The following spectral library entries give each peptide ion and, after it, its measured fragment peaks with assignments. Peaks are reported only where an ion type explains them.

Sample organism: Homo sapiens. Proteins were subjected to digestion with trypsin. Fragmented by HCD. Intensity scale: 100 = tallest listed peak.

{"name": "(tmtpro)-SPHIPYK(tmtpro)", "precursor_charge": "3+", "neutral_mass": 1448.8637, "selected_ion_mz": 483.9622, "mz": [110.071, 392.247, 711.436, 626.358, 313.683, 451.320, 614.383, 598.363, 233.128, 356.223, 489.299, 471.289, 305.215, 235.119, 207.124, 136.075, 364.252, 739.442, 261.123, 824.520, 693.427, 461.305, 299.185], "intensity": [100.0, 69.0, 68.4, 50.5, 45.1, 41.9, 41.5, 20.9, 13.8, 12.8, 11.5, 10.3, 8.2, 5.0, 4.2, 3.6, 2.7, 2.7, 2.3, 1.8, 1.5, 1.5, 1.0], "ann": ["H immonium", "b1+", "y3+", "b3+", "b3++", "y1+", "y2+", "a3+", "PY-CO internal", "y3++", "b2+", "b2-H2O+", "intact tag", "PH internal", "PH-CO internal", "Y immonium", "a1+", "b4+", "PY internal", "y4+", "y3-H2O+", "a2+", "y2-NH3++"]}
Match confidence: 99%